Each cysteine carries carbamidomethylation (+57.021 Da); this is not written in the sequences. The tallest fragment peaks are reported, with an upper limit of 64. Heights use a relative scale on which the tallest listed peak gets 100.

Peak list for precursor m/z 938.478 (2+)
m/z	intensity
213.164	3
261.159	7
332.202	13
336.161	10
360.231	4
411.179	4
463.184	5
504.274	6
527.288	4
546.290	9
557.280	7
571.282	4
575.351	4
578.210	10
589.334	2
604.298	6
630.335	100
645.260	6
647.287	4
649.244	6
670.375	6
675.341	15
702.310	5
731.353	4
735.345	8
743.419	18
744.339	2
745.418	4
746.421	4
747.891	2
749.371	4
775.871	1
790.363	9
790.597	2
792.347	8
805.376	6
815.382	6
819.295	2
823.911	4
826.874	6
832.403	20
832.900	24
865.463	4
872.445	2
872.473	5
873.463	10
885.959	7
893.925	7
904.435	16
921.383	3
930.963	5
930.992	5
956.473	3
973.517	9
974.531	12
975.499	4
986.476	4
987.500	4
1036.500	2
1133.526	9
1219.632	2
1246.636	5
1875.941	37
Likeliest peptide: VIFADEDITELPMNLR
Reliability: 99%
Modified residues: none | Monoisotopic mass: 1874.9448 Da | Intensity explained: 45% | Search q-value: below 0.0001 | Protein match: ABC transporter related (Amuc_0679, B2UPY1) | Protein positions: 66-81 | Organism: Akkermansia muciniphila | Observed mass: 1874.941 Da | Order taken from the database: V1-I2, A4-D5, P12-R16
Fragment annotation:
360.231 b3
463.184 int. FADE
546.290 b5
630.335 y5
675.341 b6
743.419 y6
790.363 b7
832.403 y14++
832.900 y14++ M+1
872.473 y7
956.473 y8-NH3
973.517 y8
986.476 b9-H2O
1133.526 b10
1246.636 b11

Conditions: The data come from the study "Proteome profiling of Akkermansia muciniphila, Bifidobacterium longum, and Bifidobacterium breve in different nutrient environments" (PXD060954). In terms of species, the sample is from Akkermansia muciniphila ATCC BAA-835. Experimental condition: strain: ATCC BAA-835; treatment: monoculture; medium: BHI base medium; material: cell pellet; time: 24 h. The enzyme used for digestion was trypsin. Instrument: timsTOF Pro.